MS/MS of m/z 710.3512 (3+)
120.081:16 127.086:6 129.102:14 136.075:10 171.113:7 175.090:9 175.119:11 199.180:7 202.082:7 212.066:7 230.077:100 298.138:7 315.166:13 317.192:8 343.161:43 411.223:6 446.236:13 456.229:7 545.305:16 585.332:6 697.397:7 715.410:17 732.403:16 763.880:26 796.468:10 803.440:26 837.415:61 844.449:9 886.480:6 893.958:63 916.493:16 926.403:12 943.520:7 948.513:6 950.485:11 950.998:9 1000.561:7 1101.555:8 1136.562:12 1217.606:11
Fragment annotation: 175.119 = y1 +R | 317.192 = y3 +AA | 446.236 = y4 +E | 545.305 = y5 +V | 715.410 = y7 +GL | 844.449 = y8 +E | 1101.555 = y11 +AGE | 763.880 = y15²⁺ | 837.415 = y16²⁺ +F | 893.958 = y17²⁺ +L | 230.077 = b2 +DN | 343.161 = b3 +I | 697.397 = y7-H2O | 212.066 = b2-H2O | 202.082 = a2 | 315.166 = a3 | 171.113 = int(GL) | 120.081 = immonium F
Best hit: DNILFGRPDAGEEGLVEAAR - strong, 90%
Mods: none; Theoretical neutral mass: 2128.0549 Da; Intensity explained: 66%; Cleavages seen: 11 of 19; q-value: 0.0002; Stretches of unproven order: D1-N2, G6-D9, A10-E12, G14-L15

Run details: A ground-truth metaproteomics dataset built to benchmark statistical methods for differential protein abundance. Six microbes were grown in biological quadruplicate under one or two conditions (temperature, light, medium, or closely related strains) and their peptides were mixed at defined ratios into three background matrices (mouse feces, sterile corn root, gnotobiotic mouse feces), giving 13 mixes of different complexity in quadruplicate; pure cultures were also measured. The sample was digested using trypsin. Mass spectrometer Orbitrap Exploris 480, fragmentation HCD.